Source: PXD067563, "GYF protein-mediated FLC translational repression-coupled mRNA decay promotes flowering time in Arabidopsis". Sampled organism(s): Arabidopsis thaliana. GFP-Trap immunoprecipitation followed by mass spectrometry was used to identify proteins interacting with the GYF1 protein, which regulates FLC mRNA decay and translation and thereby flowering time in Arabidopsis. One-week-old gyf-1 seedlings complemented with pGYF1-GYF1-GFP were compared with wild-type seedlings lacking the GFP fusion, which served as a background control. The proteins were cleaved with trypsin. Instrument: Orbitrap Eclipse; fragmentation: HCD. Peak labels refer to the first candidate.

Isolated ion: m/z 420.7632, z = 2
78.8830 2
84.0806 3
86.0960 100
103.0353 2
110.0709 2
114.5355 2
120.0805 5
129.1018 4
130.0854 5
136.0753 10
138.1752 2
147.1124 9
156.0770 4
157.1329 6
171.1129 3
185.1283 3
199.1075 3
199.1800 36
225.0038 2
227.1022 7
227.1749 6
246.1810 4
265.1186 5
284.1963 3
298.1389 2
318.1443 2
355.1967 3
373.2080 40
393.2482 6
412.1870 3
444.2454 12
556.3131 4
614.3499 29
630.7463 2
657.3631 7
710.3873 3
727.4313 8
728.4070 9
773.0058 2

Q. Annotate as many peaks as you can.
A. 147.1124 -> y1; 373.2080 -> y3; 444.2454 -> y4; 614.3499 -> y6; 727.4313 -> y7; 227.1749 -> b2; 284.1963 -> b3; 129.1018 -> y1-H2O; 130.0854 -> y1-NH3; 355.1967 -> y3-H2O; 199.1800 -> a2; 157.1329 -> int(IA-CO); 171.1129 -> int(LG); 185.1283 -> int(IA); 199.1075 -> int(PE-CO); 227.1022 -> int(PE); 298.1389 -> int(APE); 84.0806 -> imm(K-NH3); 86.0960 -> imm(L/I)

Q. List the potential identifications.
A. LLGIAPEK
Posterior probability: 99%

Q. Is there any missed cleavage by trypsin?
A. It has none.

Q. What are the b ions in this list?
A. b2 and b3.